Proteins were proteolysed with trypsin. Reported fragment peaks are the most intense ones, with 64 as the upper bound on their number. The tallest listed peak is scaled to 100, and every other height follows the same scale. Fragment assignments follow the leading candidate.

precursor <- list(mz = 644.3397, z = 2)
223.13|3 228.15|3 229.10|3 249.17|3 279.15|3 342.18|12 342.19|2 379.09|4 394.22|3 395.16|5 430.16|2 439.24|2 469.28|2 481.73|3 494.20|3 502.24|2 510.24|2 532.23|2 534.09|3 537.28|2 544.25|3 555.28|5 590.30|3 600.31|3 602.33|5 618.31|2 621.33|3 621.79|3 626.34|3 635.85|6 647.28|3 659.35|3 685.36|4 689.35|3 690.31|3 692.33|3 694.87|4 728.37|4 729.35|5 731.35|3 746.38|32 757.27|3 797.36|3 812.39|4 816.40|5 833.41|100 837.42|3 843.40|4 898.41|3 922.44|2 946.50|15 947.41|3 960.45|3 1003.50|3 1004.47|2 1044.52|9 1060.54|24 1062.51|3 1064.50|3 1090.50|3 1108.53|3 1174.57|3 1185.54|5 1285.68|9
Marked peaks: 342.18 b3; 602.33 y5; 689.35 y6; 728.37 y7-H2O; 729.35 y7-NH3; 746.38 y7; 816.40 y8-NH3; 833.41 y8; 946.50 y9; 1060.54 y10; 1174.57 y11
First choice: INNISGSENALR
Chance of being right: 99%
Modifications: none
Chemical formula: C52H90N18O20
Mass error: +5.4 ppm
Matched intensity: 55%
Bonds covered: 7 of 11
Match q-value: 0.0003
Taxon: Plasmodium berghei
Measured neutral mass: 1286.665 Da
Residues whose order the peaks leave open: E8-R12